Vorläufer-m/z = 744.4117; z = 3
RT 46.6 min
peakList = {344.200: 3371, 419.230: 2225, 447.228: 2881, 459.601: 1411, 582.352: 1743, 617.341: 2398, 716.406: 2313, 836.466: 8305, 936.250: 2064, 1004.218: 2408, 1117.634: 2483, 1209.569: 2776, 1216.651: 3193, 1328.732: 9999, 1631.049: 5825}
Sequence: LGEFIPFVIEEQIVGYIHK [90%]
Formula: C108H163N23O28 | Calculated monoisotopic mass: 2230.2038 Da | Precursor mass error: +4.2 ppm | Matched intensity: 59% | Backbone bonds with an ion: 5 of 18 | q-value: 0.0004 | Measured neutral mass: 2230.213 Da
Explained peaks: 1328.73 y_11 | 836.47 y_14^2+ | 344.20 internal PFV | 447.23 b_4 | 617.34 y_5 | 716.41 y_6 | 419.23 a_4

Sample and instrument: This sample is of Arabidopsis thaliana origin. Protease used: trypsin. Mass spectrometer used: Q Exactive.